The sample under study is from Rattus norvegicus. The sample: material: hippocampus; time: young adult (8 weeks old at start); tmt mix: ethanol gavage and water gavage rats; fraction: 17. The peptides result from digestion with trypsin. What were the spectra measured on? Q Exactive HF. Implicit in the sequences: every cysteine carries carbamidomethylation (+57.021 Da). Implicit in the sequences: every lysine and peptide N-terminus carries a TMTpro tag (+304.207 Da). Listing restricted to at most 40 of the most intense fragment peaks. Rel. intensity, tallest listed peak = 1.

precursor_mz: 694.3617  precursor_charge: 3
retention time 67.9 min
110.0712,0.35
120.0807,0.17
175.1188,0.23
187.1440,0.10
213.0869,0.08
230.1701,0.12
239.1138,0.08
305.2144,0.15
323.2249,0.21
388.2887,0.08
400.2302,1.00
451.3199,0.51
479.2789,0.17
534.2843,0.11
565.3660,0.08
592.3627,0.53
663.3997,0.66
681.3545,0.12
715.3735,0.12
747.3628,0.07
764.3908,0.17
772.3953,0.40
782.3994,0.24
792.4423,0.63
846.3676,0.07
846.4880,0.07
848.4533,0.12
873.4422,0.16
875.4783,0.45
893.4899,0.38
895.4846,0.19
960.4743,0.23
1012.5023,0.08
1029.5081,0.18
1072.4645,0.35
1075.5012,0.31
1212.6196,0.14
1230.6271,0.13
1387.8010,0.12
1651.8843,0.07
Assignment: SSLAETLDSTGSLDPQR
Confidence in the match: 99%
Mods: only the fixed ones | Monoisotopic mass: 2080.0609 Da | Precursor mass error: +1.1 ppm | Share of listed intensity explained: 58% | Backbone bonds with an ion: 12 of 16 | Order not shown by the fragments: S1-S2, S12-D14, P15-Q16
Identified fragments:
y1+	175.1188
int DP	213.0869
intact tag	305.2144
y3+	400.2302
b2+	479.2789
b3+	592.3627
b4+	663.3997
y6+	715.3735
y7+	772.3953
b5+	792.4423
y8+	873.4422
b6-H2O+	875.4783
b6+	893.4899
y9+	960.4743
y10+	1075.5012